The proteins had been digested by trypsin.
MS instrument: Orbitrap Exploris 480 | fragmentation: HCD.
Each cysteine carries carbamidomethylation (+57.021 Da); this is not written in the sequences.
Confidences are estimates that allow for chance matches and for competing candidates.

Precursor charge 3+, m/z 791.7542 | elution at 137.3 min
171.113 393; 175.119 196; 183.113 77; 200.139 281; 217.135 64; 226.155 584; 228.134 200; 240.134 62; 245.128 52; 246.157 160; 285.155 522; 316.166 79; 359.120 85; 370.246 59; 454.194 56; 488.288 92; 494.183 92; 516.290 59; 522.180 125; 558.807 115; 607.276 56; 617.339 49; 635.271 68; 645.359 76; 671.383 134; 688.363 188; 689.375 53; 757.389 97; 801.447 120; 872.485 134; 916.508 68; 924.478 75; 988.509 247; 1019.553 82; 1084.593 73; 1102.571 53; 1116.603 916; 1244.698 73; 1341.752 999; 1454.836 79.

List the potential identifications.
1) GLNLGADDYLPKPFAIAELEAR, probability 0.99

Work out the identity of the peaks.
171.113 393 b2; 175.119 196 y1; 183.113 77 unassigned; 200.139 281 LN-CO internal; 217.135 64 PF-CO internal; 226.155 584 PK internal; 228.134 200 LN internal; 240.134 62 unassigned; 245.128 52 PF internal; 246.157 160 y2; 285.155 522 b3; 316.166 79 PFA internal; 359.120 85 GADD internal; 370.246 59 unassigned; 454.194 56 unassigned; 488.288 92 y4; 494.183 92 unassigned; 516.290 59 unassigned; 522.180 125 unassigned; 558.807 115 y10(2+); 607.276 56 unassigned; 617.339 49 unassigned; 635.271 68 unassigned; 645.359 76 unassigned; 671.383 134 y12(2+); 688.363 188 y6; 689.375 53 unassigned; 757.389 97 unassigned; 801.447 120 y7; 872.485 134 y8; 916.508 68 unassigned; 924.478 75 y16(2+); 988.509 247 y18(2+); 1019.553 82 y9; 1084.593 73 unassigned; 1102.571 53 unassigned; 1116.603 916 y10; 1244.698 73 y11; 1341.752 999 y12; 1454.836 79 y13.